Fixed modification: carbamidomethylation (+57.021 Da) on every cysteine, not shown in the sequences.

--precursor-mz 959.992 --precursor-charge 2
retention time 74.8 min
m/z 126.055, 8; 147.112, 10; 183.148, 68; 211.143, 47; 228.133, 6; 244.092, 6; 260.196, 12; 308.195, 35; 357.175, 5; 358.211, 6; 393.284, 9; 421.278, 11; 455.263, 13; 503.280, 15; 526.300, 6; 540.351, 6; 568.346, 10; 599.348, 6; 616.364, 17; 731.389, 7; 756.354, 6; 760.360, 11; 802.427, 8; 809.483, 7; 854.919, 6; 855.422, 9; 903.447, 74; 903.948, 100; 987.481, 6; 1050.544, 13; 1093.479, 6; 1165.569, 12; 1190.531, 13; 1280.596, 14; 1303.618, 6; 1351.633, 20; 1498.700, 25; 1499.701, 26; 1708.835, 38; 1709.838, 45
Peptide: not identified
Observed mass: 1917.969 Da

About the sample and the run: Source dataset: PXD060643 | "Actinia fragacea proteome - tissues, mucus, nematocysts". The sample was taken from Actinia fragacea. Conditions of this sample: extract: SDT buffer protein extract, trypsin digest. Digestion protease: trypsin. Which instrument? Q Exactive HF.